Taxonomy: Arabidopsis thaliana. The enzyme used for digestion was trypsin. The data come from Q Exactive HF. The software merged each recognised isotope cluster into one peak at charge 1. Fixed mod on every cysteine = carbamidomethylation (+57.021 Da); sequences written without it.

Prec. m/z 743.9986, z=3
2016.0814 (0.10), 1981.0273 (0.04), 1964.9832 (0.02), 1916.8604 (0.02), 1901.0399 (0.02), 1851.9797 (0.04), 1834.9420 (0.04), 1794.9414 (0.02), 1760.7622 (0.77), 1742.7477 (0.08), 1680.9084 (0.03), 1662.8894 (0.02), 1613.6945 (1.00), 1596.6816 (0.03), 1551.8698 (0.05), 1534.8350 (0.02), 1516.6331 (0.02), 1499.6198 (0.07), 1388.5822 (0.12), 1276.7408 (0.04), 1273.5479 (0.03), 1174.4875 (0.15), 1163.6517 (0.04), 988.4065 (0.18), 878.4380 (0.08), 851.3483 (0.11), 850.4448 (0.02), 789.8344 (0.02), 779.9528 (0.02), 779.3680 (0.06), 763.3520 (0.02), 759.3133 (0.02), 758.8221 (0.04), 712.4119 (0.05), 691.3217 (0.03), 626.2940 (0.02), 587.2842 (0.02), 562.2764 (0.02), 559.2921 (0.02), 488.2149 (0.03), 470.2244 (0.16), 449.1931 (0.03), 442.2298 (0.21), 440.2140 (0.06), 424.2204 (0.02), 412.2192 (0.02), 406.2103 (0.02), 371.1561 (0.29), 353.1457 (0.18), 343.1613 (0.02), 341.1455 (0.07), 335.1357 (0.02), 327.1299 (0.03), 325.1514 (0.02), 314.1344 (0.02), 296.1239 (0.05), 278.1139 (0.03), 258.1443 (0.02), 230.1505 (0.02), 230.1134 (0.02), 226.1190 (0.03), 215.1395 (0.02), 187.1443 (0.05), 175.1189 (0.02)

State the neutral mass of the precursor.
Neutral mass: 2228.974 Da; formula: (m/z − 1.00728) × 3.

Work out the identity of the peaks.
175.1189	y_1
449.1931	y_3
562.2764	y_4
691.3217	y_5
851.3483	y_6
988.4065	y_7
1174.4875	y_8
1273.5479	y_9
1388.5822	y_10
1516.6331	y_11
758.8221	y_11++
1613.6945	y_12
1760.7622	y_13
1916.8604	y_15
314.1344	b_3
371.1561	b_4
470.2244	b_5
1499.6198	y_11-NH3
1596.6816	y_12-NH3
1742.7477	y_13-H2O
296.1239	b_3-H2O
353.1457	b_4-H2O
343.1613	a_4
442.2298	a_5
226.1190	int(PQ)
258.1443	int(TGV)
341.1455	int(PQD)
440.2140	int(PQDV)
488.2149	int(FPQD)
626.2940	int(PQDVW)
763.3520	int(PQDVWH)

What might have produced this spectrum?
[Gln->pyro-Glu]-QTTGVFPQDVWHCEICNR
Probability correct: 0.99

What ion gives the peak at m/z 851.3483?
That peak, m/z 851.3483, is y_6: the last 6 residues (CEICNR), charge 1+.

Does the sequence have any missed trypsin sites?
Zero.

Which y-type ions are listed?
y1, y3, y4, y5, y6, y7, y8, y9, y10, y11, y12, y13 and y15.

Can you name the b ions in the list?
b3, b4 and b5.